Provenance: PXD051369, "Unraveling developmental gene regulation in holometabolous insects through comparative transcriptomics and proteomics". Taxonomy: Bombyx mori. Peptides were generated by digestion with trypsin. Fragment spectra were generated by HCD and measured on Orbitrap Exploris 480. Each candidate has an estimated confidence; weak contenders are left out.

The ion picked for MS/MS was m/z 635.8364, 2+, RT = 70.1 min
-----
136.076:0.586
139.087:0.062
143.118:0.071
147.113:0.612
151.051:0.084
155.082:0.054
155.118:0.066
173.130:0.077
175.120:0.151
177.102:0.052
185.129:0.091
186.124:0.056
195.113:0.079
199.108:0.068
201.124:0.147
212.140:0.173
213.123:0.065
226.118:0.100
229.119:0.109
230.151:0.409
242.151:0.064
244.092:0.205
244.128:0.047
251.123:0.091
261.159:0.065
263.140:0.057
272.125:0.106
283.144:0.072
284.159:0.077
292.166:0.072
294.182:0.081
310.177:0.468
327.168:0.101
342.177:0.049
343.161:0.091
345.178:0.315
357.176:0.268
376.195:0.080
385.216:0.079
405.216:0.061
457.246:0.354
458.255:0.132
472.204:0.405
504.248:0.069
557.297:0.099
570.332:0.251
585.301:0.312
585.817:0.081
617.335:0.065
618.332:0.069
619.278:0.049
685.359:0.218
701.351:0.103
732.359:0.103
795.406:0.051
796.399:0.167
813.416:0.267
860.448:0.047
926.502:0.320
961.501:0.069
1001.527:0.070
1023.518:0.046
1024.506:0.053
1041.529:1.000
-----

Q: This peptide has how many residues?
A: Length: 10 residues.

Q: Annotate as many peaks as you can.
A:
immonium Y: 136.076
y1+: 147.113
internal DI-CO: 201.124
b2-H2O+: 212.140
b2-NH3+: 213.123
internal DI: 229.119
b2+: 230.151
internal IQ: 242.151
internal QD: 244.092
internal KD: 244.128
internal LF: 261.159
y2-H2O+: 292.166
y2+: 310.177
b3-H2O+: 327.168
b6-H2O++: 342.177
b3+: 345.178
internal DIQ: 357.176
y3+: 457.246
internal DIQD: 472.204
internal QDLF: 504.248
y4+: 570.332
y5+: 685.359
b6+: 701.351
y6-H2O+: 795.406
y6+: 813.416
y7+: 926.502
b8+: 961.501
y8-H2O+: 1023.518
y8-NH3+: 1024.506
y8+: 1041.529

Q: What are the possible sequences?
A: TKDIQDLFYK (firm)

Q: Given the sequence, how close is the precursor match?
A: The theoretical m/z is 635.8375, which gives an error of -1.8 ppm.

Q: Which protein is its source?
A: RRM domain-containing protein (A0A8R2GAW3), residues 25 to 34.